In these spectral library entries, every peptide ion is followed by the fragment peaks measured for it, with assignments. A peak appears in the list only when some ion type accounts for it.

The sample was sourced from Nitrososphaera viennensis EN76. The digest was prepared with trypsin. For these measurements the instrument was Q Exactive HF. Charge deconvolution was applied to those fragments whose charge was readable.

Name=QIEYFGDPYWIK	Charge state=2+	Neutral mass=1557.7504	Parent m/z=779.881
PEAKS
[120.081, 12] [imm. F]
[129.102, 11] [y(1)-H2O]
[130.087, 6] [y(1)-NH3]
[136.076, 52] [imm. Y]
[147.113, 14] [y(1)]
[159.092, 24] [imm. W]
[214.155, 65] [a(2)]
[224.139, 13] [b(2)-H2O]
[225.123, 35] [b(2)-NH3]
[242.151, 13] [b(2)]
[260.197, 12] [y(2)]
[353.183, 11] [b(3)-H2O]
[354.166, 19] [b(3)-NH3]
[371.193, 8] [b(3)]
[446.277, 14] [y(3)]
[447.200, 14] [internal-PYW]
[706.391, 100] [y(5)]
[770.877, 19] [p-H2O^2+]
[835.361, 15] [b(7)-H2O]
[878.439, 25] [y(7)]
[1025.508, 15] [y(8)]
[1095.473, 17] [b(9)-H2O]
[1188.569, 15] [y(9)]
[1317.616, 32] [y(10)]
$$$$
Match confidence: 99%

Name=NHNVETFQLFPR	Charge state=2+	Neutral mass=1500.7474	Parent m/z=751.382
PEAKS
[110.072, 18] [imm. H]
[120.081, 5] [imm. F]
[158.092, 4] [y(1)-NH3]
[175.119, 12] [y(1)]
[214.118, 4] [internal-NV]
[224.114, 11] [a(2)]
[234.097, 4] [b(2)-H2O]
[235.082, 47] [b(2)-NH3]
[252.109, 100] [b(2)]
[255.145, 6] [y(2)-NH3]
[272.171, 15] [y(2)]
[348.141, 6] [b(3)-H2O]
[349.125, 22] [b(3)-NH3]
[366.151, 20] [b(3)]
[419.240, 11] [y(3)]
[448.192, 9] [b(4)-NH3]
[465.220, 12] [b(4)]
[532.323, 9] [y(4)]
[594.258, 5] [b(5)]
[660.380, 5] [y(5)]
[685.846, 4] [y(11)-NH3^2+]
[807.451, 10] [y(6)]
[908.497, 31] [y(7)]
[1019.520, 5] [y(8)-H2O]
[1037.542, 68] [y(8)]
[1136.607, 51] [y(9)]
[1233.629, 10] [y(10)-NH3]
[1250.653, 94] [y(10)]
[1387.712, 12] [y(11)]
$$$$
Match confidence: 99%

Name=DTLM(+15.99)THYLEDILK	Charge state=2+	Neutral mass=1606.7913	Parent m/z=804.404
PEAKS
[129.102, 52] [y(1)-H2O]
[130.086, 49] [y(1)-NH3]
[147.113, 100] [y(1)]
[189.087, 13] [a(2)]
[215.139, 19] [internal-TL]
[217.082, 42] [b(2)]
[260.197, 52] [y(2)]
[312.155, 43] [b(3)-H2O]
[330.166, 19] [b(3)]
[373.281, 31] [y(3)]
[488.310, 27] [y(4)]
[617.347, 15] [y(5)]
[696.364, 33] [y(11)^2+]
[730.434, 16] [y(6)]
[795.400, 14] [p-H2O^2+]
[878.372, 15] [b(7)]
[893.498, 38] [y(7)]
[991.454, 14] [b(8)]
[1030.560, 44] [y(8)]
[1120.496, 11] [b(9)]
[1131.602, 37] [y(9)]
[1171.528, 45] [b(10)-CH4SO]
[1214.648, 30] [y(10)-CH4SO]
[1235.518, 82] [b(10)]
[1278.644, 48] [y(10)]
[1284.616, 17] [b(11)-CH4SO]
[1327.725, 29] [y(11)-CH4SO]
[1348.606, 28] [b(11)]
[1461.696, 12] [b(12)]
[1607.803, 97] [p]
$$$$
Match confidence: 99%

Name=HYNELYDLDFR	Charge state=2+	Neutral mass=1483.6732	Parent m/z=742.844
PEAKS
[110.071, 98] [imm. H]
[120.081, 47] [imm. F]
[136.076, 14] [imm. Y]
[175.119, 20] [y(1)]
[273.134, 65] [a(2)]
[301.129, 65] [b(2)]
[322.187, 100] [y(2)]
[397.162, 19] [b(3)-H2O]
[544.213, 11] [b(4)]
[550.299, 20] [y(4)]
[828.390, 19] [y(6)]
[1070.508, 21] [y(8)]
[1163.498, 15] [b(9)]
[1184.557, 74] [y(9)]
[1347.622, 51] [y(10)]
[1484.685, 59] [p]
$$$$
Match confidence: 99%